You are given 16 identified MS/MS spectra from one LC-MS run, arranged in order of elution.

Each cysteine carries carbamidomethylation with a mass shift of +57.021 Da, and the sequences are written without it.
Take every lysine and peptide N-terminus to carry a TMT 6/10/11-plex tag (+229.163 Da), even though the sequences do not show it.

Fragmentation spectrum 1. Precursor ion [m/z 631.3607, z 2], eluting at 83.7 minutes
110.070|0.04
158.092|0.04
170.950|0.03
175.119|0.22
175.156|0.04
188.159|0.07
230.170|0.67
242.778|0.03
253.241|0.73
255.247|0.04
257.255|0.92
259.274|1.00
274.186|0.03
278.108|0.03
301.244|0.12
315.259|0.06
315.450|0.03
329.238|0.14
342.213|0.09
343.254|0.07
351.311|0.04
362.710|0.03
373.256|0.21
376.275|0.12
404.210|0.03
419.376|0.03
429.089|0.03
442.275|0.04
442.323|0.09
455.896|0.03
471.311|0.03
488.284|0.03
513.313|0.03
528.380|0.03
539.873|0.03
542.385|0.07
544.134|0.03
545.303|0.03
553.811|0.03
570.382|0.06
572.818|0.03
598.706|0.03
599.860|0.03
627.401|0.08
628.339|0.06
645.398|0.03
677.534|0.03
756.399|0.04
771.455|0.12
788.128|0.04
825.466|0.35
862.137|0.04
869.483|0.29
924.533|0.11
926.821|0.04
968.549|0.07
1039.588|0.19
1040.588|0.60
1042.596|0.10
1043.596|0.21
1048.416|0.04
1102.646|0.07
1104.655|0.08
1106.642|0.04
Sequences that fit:
* VLQGM[Oxidation]DVVR (0.90)
PTMs: oxidation on M5
Calculated monoisotopic mass: 1260.7063 Da
Peaks accounted for: 158.09 y1-NH3, 175.12 y1, 230.17 tag ion, 274.19 y2, 301.24 a1, 329.24 b1, 373.26 y3, 442.32 b2, 488.28 y4, 542.39 a3, 570.38 b3, 627.40 b4, 628.34 y6-CH4SO, 756.40 y7-CH4SO, 825.47 b6-CH4SO, 869.48 y8-CH4SO, 924.53 b7-CH4SO

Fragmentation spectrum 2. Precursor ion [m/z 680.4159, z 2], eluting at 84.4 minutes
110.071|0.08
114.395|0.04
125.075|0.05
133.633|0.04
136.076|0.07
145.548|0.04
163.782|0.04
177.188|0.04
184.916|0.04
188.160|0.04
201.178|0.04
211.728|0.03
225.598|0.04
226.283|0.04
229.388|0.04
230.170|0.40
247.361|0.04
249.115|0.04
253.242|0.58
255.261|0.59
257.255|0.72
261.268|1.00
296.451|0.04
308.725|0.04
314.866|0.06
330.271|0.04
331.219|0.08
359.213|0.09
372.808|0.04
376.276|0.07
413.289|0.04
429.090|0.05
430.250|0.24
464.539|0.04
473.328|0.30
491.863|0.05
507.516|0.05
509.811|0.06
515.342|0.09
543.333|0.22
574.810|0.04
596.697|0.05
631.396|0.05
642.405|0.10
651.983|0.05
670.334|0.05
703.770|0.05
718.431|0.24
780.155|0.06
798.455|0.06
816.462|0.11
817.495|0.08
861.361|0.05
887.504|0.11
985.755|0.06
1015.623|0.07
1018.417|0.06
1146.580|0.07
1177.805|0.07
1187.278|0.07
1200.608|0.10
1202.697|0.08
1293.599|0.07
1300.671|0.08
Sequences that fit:
* EALVSSAPK (0.99)
PTMs: only the fixed ones
Calculated monoisotopic mass: 1358.8175 Da
Peaks accounted for: 230.17 tag ion, 331.22 a1, 359.21 b1, 376.28 y1, 430.25 b2, 473.33 y2, 515.34 a3, 543.33 b3, 631.40 y4, 642.41 b4, 718.43 y5, 798.46 b6-H2O, 816.46 b6, 817.50 y6, 887.50 b7

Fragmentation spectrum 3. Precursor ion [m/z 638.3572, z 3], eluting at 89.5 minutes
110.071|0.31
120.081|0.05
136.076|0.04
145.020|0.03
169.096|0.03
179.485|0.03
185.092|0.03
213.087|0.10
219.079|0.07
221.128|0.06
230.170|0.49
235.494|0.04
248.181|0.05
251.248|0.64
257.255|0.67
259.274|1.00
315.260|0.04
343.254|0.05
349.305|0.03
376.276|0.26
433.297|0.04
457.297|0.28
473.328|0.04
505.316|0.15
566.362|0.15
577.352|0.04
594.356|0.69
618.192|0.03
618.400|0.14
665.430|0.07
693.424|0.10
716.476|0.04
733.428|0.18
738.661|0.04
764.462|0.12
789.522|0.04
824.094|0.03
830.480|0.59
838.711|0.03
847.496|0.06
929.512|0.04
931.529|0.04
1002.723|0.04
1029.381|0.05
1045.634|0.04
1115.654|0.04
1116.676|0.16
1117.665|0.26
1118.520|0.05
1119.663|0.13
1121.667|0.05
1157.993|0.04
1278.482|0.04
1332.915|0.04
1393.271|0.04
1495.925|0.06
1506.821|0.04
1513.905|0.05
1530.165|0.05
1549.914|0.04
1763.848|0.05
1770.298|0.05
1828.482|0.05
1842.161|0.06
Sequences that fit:
* INHVAM[Oxidation]ATPDIEK (0.99)
PTMs: oxidation on M6
Calculated monoisotopic mass: 1912.0494 Da
Peaks accounted for: 110.07 imm. H, 230.17 tag ion, 315.26 a1, 343.25 b1, 376.28 y1, 457.30 b2, 505.32 y2, 566.36 a3, 594.36 b3, 618.40 y3, 665.43 a4, 693.42 b4, 733.43 y4, 764.46 b5, 830.48 y5, 847.50 b6-CH4SO, 931.53 y6

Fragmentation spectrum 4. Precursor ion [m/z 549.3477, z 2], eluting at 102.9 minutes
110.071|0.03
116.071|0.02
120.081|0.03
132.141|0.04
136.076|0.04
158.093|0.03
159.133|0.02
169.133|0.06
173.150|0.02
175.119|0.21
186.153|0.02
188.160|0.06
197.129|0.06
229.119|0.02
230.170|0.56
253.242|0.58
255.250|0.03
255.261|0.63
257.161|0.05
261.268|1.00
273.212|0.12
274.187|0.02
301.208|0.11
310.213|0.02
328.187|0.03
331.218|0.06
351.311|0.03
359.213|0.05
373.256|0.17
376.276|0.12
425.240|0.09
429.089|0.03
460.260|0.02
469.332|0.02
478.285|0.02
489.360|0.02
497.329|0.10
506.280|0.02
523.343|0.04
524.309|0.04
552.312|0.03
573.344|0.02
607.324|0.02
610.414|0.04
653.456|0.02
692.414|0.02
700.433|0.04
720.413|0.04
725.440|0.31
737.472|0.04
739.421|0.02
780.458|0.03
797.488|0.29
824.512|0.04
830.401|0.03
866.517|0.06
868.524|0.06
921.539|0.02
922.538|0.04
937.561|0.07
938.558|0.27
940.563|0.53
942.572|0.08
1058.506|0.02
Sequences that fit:
* APVIDVVR (0.99)
PTMs: only the fixed ones
Calculated monoisotopic mass: 1096.6807 Da
Peaks accounted for: 158.09 y1-NH3, 175.12 y1, 230.17 tag ion, 257.16 y2-NH3, 273.21 a1, 274.19 y2, 301.21 b1, 310.21 int PVI, 328.19 int VID, 373.26 y3, 425.24 int PVID, 469.33 a3, 497.33 b3, 524.31 int PVIDV, 610.41 b4, 700.43 y6, 725.44 b5, 780.46 y7-NH3, 797.49 y7, 824.51 b6

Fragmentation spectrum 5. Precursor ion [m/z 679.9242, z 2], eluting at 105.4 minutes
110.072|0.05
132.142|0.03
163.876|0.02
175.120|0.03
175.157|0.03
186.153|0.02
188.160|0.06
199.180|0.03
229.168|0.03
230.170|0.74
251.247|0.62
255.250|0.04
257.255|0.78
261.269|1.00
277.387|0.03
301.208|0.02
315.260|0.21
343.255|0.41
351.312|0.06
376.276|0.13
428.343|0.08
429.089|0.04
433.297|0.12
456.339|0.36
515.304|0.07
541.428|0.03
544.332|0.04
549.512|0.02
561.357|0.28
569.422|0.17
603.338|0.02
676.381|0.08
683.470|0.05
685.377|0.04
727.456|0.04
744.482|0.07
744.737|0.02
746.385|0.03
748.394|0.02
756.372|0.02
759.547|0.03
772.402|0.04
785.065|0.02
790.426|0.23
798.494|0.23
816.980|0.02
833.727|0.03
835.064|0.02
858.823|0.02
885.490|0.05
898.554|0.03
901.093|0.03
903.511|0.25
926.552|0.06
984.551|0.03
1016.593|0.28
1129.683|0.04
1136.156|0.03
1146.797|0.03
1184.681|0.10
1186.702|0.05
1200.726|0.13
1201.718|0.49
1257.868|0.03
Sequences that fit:
* LIINDQGK (0.99)
PTMs: only the fixed ones
Calculated monoisotopic mass: 1357.8335 Da
Peaks accounted for: 230.17 tag ion, 315.26 a1, 343.26 b1, 376.28 y1, 428.34 a2, 433.30 y2, 456.34 b2, 541.43 a3, 544.33 y3-NH3, 561.36 y3, 569.42 b3, 676.38 y4, 683.47 b4, 790.43 y5, 798.49 b5, 898.55 a6, 903.51 y6, 926.55 b6, 1016.59 y7

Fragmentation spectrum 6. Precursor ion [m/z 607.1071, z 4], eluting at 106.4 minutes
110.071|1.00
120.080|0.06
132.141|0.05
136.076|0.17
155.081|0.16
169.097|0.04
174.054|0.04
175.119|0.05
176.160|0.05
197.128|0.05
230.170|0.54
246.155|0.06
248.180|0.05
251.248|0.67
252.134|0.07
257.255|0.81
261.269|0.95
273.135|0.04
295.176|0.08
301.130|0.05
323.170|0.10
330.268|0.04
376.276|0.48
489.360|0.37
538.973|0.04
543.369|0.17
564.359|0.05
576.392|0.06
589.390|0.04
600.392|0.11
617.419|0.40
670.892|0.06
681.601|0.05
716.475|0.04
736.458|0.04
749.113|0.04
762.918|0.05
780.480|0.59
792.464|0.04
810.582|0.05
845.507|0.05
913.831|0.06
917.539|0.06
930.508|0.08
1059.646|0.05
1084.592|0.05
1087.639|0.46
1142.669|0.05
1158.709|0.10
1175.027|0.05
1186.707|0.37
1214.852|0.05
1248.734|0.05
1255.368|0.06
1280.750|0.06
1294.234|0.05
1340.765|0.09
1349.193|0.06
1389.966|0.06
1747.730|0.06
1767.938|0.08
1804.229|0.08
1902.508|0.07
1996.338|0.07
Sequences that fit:
* KEEIEVPGPAHYQIK (0.99)
PTMs: only the fixed ones
Calculated monoisotopic mass: 2424.3985 Da
Peaks accounted for: 110.07 imm. H, 136.08 imm. Y, 155.08 int PG, 169.10 int PA, 197.13 int VP, 230.17 tag ion, 252.13 int PGP, 273.14 int HY-CO, 301.13 int HY, 323.17 int PGPA, 376.28 y1, 489.36 y2, 600.39 y3-NH3, 617.42 y3, 670.89 b8++, 716.48 b2, 780.48 y4, 845.51 b3, 917.54 y5, 1059.65 a5, 1087.64 b5, 1158.71 a6, 1186.71 b6

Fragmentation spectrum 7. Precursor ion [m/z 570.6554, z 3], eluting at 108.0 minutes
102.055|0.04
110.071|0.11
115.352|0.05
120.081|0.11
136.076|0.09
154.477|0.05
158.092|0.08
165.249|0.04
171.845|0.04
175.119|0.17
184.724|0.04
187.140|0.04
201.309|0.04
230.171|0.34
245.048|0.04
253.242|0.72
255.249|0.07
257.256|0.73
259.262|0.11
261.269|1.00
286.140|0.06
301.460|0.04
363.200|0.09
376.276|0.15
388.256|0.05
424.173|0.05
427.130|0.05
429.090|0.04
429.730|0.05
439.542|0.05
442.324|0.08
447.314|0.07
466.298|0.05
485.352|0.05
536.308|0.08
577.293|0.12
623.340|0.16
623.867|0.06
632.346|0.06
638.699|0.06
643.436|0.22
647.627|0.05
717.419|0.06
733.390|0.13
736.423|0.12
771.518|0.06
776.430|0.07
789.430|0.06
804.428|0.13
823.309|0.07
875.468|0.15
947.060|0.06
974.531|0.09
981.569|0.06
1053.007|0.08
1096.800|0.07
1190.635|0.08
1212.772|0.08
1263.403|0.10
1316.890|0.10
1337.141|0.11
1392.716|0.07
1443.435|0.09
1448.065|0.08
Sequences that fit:
* VTSDTAAVISCK (0.90)
PTMs: only the fixed ones
Calculated monoisotopic mass: 1708.9435 Da
Peaks accounted for: 230.17 tag ion, 376.28 y1, 536.31 y2, 623.34 y3, 632.35 b4, 733.39 b5, 736.42 y4, 776.43 a6, 804.43 b6, 875.47 b7, 974.53 b8

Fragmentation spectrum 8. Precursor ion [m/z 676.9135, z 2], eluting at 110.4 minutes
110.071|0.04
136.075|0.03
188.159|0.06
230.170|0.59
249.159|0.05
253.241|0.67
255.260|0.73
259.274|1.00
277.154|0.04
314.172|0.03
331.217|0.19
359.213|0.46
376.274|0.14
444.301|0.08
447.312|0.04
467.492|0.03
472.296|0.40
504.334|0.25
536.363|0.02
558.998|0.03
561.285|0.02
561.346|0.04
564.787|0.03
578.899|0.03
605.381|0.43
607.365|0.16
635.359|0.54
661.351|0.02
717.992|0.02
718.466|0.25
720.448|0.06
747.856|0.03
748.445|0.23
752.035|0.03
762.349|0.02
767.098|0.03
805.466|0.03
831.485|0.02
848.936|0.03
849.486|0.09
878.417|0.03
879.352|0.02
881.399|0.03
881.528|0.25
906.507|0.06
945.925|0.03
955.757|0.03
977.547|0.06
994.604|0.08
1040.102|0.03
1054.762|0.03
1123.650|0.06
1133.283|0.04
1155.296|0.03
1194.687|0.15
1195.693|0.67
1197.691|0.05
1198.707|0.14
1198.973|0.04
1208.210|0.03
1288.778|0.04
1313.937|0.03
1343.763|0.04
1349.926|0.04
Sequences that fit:
* ELYITGAK (0.99)
PTMs: only the fixed ones
Calculated monoisotopic mass: 1351.8117 Da
Peaks accounted for: 136.08 imm. Y, 230.17 tag ion, 249.16 int LY-CO, 277.15 int LY, 331.22 a1, 359.21 b1, 376.27 y1, 444.30 a2, 447.31 y2, 472.30 b2, 504.33 y3, 605.38 y4, 607.37 a3, 635.36 b3, 718.47 y5, 720.45 a4, 748.45 b4, 831.49 b5-H2O, 849.49 b5, 881.53 y6, 906.51 b6, 977.55 b7, 994.60 y7

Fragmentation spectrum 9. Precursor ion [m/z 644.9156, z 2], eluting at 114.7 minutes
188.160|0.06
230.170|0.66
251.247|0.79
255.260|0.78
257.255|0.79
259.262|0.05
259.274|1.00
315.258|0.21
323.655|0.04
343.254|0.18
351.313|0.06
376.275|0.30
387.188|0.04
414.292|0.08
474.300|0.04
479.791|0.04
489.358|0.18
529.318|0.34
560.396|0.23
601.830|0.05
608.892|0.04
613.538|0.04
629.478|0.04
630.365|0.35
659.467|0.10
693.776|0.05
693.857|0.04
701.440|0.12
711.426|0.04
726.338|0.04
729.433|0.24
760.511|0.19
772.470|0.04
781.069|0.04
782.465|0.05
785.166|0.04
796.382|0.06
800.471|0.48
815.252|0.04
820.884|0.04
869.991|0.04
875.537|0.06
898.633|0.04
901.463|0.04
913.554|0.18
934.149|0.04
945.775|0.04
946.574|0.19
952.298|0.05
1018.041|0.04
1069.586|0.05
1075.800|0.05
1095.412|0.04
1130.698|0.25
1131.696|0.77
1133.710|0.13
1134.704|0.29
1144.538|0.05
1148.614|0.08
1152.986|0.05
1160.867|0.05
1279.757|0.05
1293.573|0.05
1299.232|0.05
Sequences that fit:
* LADTVAIK (0.99)
PTMs: only the fixed ones
Calculated monoisotopic mass: 1287.8168 Da
Peaks accounted for: 230.17 tag ion, 315.26 a1, 343.25 b1, 376.28 y1, 387.19 int ADTV, 414.29 b2, 489.36 y2, 529.32 b3, 560.40 y3, 630.37 b4, 659.47 y4, 701.44 a5, 711.43 b5-H2O, 729.43 b5, 760.51 y5, 772.47 a6, 782.47 b6-H2O, 800.47 b6, 875.54 y6, 913.55 b7, 946.57 y7

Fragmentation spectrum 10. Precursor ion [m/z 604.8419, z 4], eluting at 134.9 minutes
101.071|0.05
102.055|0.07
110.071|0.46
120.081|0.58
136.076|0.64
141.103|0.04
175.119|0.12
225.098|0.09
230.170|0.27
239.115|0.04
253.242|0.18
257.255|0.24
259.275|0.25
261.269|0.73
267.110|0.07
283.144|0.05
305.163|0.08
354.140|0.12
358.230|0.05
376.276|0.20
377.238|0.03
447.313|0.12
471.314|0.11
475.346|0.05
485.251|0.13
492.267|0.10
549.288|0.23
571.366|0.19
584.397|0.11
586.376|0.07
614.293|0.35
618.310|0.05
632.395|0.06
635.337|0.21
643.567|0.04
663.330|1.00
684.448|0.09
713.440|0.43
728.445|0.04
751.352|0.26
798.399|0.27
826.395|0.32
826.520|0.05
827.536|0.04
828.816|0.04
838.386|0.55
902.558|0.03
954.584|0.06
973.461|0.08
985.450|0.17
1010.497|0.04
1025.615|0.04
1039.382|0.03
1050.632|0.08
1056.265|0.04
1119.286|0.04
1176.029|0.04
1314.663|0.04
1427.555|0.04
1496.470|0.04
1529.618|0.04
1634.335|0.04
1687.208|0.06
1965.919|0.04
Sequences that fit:
* QLLELQANSAAVESTGQAK (0.90)
PTMs: only the fixed ones
Calculated monoisotopic mass: 2415.3375 Da
Peaks accounted for: 101.07 imm. Q, 102.06 imm. E, 230.17 tag ion, 358.23 b1, 376.28 y1, 447.31 y2, 471.31 b2, 584.40 b3, 632.40 y4, 713.44 b4, 826.52 b5, 954.58 b6, 1025.62 b7

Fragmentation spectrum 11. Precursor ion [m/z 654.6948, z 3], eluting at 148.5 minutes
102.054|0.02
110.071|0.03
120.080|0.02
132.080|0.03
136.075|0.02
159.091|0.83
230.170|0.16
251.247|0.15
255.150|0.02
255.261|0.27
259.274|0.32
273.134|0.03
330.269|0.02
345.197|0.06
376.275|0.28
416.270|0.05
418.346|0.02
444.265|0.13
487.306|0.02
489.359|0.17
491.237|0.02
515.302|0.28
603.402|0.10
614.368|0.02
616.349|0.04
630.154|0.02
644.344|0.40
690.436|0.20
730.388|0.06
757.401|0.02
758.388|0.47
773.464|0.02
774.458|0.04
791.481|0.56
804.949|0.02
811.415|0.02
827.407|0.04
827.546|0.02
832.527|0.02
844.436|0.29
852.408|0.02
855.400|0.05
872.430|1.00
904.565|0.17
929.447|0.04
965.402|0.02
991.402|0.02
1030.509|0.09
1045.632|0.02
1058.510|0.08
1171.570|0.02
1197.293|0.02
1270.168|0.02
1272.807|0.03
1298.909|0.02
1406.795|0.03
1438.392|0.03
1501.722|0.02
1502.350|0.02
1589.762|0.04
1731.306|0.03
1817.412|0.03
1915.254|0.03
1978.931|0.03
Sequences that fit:
* DVAENNWITSNLK (0.99)
PTMs: only the fixed ones
Calculated monoisotopic mass: 1961.0624 Da
Peaks accounted for: 102.05 imm. E, 159.09 imm. W, 230.17 tag ion, 345.20 b1, 376.28 y1, 416.27 a2, 444.27 b2, 487.31 a3, 489.36 y2, 515.30 b3, 603.40 y3, 616.35 a4, 644.34 b4, 690.44 y4, 730.39 a5, 758.39 b5, 773.46 y5-H2O, 774.46 y5-NH3, 791.48 y5, 844.44 a6, 855.40 b6-NH3, 872.43 b6, 904.57 y6, 1030.51 a7, 1058.51 b7

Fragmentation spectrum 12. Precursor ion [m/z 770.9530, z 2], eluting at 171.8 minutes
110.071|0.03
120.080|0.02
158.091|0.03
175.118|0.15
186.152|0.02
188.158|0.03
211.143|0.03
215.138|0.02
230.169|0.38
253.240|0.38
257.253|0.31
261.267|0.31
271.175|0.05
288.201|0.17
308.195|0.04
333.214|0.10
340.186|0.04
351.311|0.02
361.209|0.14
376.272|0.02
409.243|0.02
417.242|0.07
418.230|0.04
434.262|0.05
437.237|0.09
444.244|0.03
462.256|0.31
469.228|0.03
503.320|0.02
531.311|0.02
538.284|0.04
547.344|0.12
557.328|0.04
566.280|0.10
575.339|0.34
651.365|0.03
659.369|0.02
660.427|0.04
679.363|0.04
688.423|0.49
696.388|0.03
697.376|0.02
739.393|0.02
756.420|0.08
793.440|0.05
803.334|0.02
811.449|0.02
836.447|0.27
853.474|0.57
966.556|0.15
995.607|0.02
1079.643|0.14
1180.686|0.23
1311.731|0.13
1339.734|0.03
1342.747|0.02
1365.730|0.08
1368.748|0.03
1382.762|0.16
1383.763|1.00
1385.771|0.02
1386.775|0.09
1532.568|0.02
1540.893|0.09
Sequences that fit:
* MTILPPLEEIR (0.99)
PTMs: only the fixed ones
Calculated monoisotopic mass: 1539.8897 Da
Peaks accounted for: 158.09 y1-NH3, 175.12 y1, 211.14 int LP, 215.14 int TI, 230.17 tag ion, 271.18 y2-NH3, 288.20 y2, 308.20 int LPP, 333.21 a1, 340.19 int PLE, 361.21 b1, 417.24 y3, 418.23 y7-H2O++, 434.26 a2, 437.24 int PPLE, 444.24 b2-H2O, 462.26 b2, 469.23 int PLEE, 547.34 a3, 557.33 b3-H2O, 566.28 int PPLEE, 575.34 b3, 659.37 y5, 660.43 a4, 679.36 int PPLEEI, 688.42 b4, 739.39 y6-NH3, 756.42 y6, 836.45 y7-NH3, 853.47 y7, 966.56 y8, 995.61 b7, 1079.64 y9, 1180.69 y10, 1540.89 precursor

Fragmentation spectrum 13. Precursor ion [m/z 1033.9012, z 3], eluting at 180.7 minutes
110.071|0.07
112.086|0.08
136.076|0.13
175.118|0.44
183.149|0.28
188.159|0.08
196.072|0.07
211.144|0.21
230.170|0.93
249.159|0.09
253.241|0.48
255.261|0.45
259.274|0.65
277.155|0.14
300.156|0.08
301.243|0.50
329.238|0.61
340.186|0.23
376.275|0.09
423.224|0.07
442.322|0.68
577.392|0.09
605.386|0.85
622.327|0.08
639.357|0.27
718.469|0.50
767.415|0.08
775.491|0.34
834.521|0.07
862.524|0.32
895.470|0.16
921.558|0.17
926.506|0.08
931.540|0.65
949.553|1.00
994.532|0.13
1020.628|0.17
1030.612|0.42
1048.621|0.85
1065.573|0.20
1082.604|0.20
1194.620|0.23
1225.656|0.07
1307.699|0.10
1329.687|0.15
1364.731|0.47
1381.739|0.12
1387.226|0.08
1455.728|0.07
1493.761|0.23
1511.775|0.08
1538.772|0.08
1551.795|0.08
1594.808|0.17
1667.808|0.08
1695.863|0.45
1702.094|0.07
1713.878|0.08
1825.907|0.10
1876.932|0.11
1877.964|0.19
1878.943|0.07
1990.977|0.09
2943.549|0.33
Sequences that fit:
* VLYIGSSVPLETTEGLEAVQQPLRDR (0.90)
PTMs: only the fixed ones
Calculated monoisotopic mass: 3098.6815 Da
Peaks accounted for: 112.09 imm. R-NH3, 136.08 imm. Y, 175.12 y1, 183.15 int PL-CO, 211.14 int PL, 230.17 tag ion, 249.16 int LY-CO, 277.16 int LY, 300.16 int EGL, 301.24 a1, 329.24 b1, 340.19 int PLE, 442.32 b2, 577.39 a3, 605.39 b3, 639.36 y5-NH3, 718.47 b4, 767.42 y6-NH3, 775.49 b5, 834.52 a6, 862.52 b6, 895.47 y7-NH3, 921.56 a7, 931.54 b7-H2O, 949.55 b7, 994.53 y8-NH3, 1020.63 a8, 1030.61 b8-H2O, 1048.62 b8, 1065.57 y9-NH3, 1082.60 y9, 1194.62 y10-NH3, 1307.70 y11-NH3, 1329.69 y24++, 1364.73 y12-NH3, 1493.76 y13-NH3, 1594.81 y14-NH3, 1695.86 y15-NH3

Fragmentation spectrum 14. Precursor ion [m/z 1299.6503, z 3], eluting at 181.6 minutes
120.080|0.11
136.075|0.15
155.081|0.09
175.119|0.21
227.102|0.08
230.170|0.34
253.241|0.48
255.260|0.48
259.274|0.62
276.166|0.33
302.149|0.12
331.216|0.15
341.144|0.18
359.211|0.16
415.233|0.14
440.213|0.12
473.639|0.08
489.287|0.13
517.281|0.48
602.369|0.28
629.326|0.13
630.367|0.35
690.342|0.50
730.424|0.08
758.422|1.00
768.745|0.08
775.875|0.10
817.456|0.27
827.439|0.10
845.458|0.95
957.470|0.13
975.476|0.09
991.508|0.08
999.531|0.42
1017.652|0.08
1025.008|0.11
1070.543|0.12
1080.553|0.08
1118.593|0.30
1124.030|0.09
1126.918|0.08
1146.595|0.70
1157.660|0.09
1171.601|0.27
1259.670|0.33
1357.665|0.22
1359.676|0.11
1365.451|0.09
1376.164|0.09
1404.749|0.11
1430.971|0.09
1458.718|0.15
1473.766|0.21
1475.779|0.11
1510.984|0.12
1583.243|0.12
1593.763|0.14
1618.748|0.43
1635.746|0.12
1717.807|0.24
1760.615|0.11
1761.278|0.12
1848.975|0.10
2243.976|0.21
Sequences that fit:
* EGTIQSPGFIVDSYPENVVCTWTIQRPTSETR (0.90)
PTMs: only the fixed ones
Calculated monoisotopic mass: 3895.9254 Da
Peaks accounted for: 120.08 imm. F, 136.08 imm. Y, 155.08 int PG, 175.12 y1, 227.10 int PE, 230.17 tag ion, 276.17 y2, 302.15 int PGF, 331.22 a1, 341.14 int PEN, 359.21 b1, 415.23 int PGFI, 440.21 int PENV, 489.29 a3, 517.28 b3, 602.37 a4, 629.33 int PGFIVD, 630.37 b4, 690.34 y6, 730.42 a5, 758.42 b5, 817.46 a6, 827.44 b6-H2O, 845.46 b6, 957.47 y8-NH3, 999.53 b8, 1070.54 y9-NH3, 1146.60 b9, 1171.60 y10-NH3, 1259.67 b10, 1357.67 y11-NH3, 1376.16 y23++, 1458.72 y12-NH3, 1473.77 b12, 1475.78 y12, 1618.75 y13-NH3, 1717.81 y14-NH3

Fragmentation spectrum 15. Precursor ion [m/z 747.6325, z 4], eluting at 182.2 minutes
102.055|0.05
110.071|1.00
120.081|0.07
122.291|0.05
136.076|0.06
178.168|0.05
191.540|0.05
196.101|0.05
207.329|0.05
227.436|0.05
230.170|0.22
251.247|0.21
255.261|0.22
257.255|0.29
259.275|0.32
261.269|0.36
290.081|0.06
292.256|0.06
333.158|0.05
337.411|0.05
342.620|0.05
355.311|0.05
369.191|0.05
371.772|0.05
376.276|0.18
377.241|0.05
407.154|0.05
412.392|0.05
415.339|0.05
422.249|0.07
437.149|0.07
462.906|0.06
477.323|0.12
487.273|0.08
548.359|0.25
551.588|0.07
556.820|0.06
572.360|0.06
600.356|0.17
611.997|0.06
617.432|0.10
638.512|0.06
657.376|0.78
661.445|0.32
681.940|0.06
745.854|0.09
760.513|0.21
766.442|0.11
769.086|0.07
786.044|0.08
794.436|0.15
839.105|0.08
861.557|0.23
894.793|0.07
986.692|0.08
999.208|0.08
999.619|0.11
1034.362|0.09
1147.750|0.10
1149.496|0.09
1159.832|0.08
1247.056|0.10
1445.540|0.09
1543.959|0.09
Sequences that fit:
* EAGLGHLCEFIEDCEHTVLATK (0.90)
PTMs: only the fixed ones
Calculated monoisotopic mass: 2986.4934 Da
Peaks accounted for: 102.06 imm. E, 110.07 imm. H, 120.08 imm. F, 230.17 tag ion, 290.08 int CE, 376.28 y1, 437.15 int CEF, 477.32 y2, 487.27 b3, 548.36 y3, 572.36 a4, 600.36 b4, 657.38 b5, 661.45 y4, 760.51 y5, 766.44 a6, 794.44 b6, 861.56 y6

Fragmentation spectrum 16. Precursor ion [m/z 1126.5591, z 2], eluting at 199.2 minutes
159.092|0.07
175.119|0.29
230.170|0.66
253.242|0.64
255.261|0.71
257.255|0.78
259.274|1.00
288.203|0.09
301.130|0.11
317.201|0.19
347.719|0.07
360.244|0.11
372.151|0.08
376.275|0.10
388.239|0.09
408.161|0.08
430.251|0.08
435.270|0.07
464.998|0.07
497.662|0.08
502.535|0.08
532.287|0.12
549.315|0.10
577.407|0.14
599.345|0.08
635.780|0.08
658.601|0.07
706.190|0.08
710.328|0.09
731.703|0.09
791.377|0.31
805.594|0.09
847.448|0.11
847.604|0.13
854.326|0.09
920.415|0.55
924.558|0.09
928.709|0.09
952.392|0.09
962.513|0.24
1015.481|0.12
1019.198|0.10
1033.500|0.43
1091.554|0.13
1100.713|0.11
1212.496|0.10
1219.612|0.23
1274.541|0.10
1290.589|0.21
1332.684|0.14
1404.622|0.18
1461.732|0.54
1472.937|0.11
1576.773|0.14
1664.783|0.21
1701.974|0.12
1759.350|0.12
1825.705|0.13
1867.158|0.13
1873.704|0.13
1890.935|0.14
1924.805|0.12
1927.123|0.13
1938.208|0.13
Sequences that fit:
* SANSSDEIQENIWNFLR (0.99)
PTMs: only the fixed ones
Calculated monoisotopic mass: 2251.1072 Da
Peaks accounted for: 159.09 imm. W, 175.12 y1, 230.17 tag ion, 288.20 y2, 317.20 b1, 360.24 a2, 372.15 int QEN, 388.24 b2, 435.27 y3, 532.29 y4-NH3, 549.32 y4, 791.38 b6, 920.42 b7, 962.51 y7, 1015.48 b8-H2O, 1033.50 b8, 1091.55 y8, 1219.61 y9, 1290.59 b10, 1332.68 y10, 1404.62 b11, 1461.73 y11, 1576.77 y12

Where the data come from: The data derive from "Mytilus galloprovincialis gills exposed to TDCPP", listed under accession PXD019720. Sample from Mytilus galloprovincialis. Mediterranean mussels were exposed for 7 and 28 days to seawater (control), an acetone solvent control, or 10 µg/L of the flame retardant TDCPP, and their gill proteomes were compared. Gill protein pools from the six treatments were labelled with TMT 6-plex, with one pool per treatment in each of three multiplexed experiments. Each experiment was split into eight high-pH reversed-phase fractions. The sample: run type: fraction series; material: gills; mixed conditions: control, solvent control (acetone) and TDCPP 10 µg/L at 7 and 28 days; extract: high pH reversed-phase peptide fraction; fraction: fraction 5. Protease used: trypsin. The mass spectrometer was LTQ Orbitrap Elite.